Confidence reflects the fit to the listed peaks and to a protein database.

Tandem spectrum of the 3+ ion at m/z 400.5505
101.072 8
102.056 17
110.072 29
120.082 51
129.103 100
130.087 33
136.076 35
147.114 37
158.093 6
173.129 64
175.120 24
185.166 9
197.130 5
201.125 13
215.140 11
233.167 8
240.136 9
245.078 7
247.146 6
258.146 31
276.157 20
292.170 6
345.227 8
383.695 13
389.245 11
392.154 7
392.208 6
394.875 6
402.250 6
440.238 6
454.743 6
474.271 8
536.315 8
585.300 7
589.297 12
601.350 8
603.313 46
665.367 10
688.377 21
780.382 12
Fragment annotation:
102.056 E immonium
120.082 F immonium
129.103 y1-H2O
130.087 y1-NH3
136.076 Y immonium
147.114 y1
258.146 y2-H2O
276.157 y2
292.170 b2
389.245 y3
394.875 parent-NH3^3+
402.250 b3-H2O
454.743 y7^2+
536.315 y4
780.382 y6
Leading candidate: KYKDEFIEK (prob. 99%)
Formula: C56H86N12O17; Precursor error: +5.2 ppm; Share of listed intensity explained: 52%; From protein: dihydrolipoyllysine-residue succinyltransferase (KGD2, A0A1D8PTH3); Residues: 254-262; Residues whose order the peaks leave open: K1-Y2, D4-E5

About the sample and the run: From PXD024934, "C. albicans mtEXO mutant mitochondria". Sample species: Candida albicans. Experimental condition: material: isolated mitochondria; extract: FASP trypsin digest. Peptides were generated by digestion with trypsin. Fragment spectra were generated by HCD and measured on LTQ Orbitrap Elite.